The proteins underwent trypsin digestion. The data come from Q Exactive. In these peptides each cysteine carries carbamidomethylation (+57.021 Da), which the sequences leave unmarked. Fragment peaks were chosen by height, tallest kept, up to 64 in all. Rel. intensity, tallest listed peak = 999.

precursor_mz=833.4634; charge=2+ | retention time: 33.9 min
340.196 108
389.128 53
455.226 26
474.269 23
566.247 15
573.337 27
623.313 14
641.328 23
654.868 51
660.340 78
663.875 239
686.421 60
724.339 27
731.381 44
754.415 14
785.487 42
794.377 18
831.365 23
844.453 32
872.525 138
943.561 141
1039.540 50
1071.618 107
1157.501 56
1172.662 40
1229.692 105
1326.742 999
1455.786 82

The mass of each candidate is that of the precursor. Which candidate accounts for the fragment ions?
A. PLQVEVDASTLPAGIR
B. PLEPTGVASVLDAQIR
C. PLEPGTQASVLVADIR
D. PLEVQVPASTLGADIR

C; PLEPGTQASVLVADIR. Match counts for b and y ions: 1 for A, 5 for B, 12 for C and 4 for D.

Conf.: near certain, 99%
Peak assignments: {"455.226": "internal-PGTQA", "474.269": "y(4)+", "573.337": "y(5)+", "654.868": "y(13)-H2O++", "663.875": "y(13)++", "686.421": "y(6)+", "785.487": "y(7)+", "872.525": "y(8)+", "943.561": "y(9)+", "1071.618": "y(10)+", "1172.662": "y(11)+", "1229.692": "y(12)+", "1326.742": "y(13)+", "1455.786": "y(14)+"}